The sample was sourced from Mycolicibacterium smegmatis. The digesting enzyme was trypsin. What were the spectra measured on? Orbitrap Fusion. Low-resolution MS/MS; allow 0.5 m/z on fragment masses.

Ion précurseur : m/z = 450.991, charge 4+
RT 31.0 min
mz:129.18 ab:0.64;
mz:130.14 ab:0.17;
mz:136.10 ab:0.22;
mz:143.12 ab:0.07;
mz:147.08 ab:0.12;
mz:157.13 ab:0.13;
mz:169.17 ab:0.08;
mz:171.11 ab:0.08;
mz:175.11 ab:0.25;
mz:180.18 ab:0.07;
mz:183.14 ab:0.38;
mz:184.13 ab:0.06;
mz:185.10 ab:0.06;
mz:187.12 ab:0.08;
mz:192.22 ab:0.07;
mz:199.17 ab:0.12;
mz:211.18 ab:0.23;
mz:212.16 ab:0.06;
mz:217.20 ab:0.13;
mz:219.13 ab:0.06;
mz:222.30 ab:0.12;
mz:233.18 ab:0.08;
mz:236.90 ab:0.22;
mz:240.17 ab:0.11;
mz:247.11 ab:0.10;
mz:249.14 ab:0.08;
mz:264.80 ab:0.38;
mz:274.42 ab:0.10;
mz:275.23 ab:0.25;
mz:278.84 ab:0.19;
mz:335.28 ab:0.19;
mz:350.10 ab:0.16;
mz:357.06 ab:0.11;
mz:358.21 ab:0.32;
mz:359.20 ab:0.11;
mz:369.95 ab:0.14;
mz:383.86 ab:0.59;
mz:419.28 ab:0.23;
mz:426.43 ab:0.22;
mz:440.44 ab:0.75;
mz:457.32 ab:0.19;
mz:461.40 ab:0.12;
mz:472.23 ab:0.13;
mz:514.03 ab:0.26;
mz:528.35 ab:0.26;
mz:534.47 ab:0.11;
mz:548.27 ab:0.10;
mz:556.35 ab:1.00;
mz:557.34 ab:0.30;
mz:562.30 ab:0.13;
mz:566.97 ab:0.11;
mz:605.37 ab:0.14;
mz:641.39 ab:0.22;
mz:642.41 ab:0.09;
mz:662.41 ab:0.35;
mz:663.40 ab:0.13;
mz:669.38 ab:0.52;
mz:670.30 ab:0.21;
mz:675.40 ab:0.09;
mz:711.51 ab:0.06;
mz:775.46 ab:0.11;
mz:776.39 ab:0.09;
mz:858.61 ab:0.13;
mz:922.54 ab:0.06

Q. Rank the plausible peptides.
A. FRDHIPLM(ox)IGGSGEKK - confident

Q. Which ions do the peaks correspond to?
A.
mz,ion
129.18,y1-H2O
147.08,y1
275.23,y2
278.84,b4(2+)
335.28,b5(2+)
383.86,b6(2+)
419.28,b3
440.44,b7(2+)
461.40,y4
514.03,b8(2+)
528.35,a4
548.27,y5
556.35,b4
557.34,b4 isotope
566.97,y11(2+)
605.37,y6
641.39,a5
662.41,y7
663.40,y7 isotope
669.38,b5
670.30,b5 isotope
775.46,y8
922.54,y9

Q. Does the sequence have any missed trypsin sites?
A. 2; cleavage was missed after R2 and K15.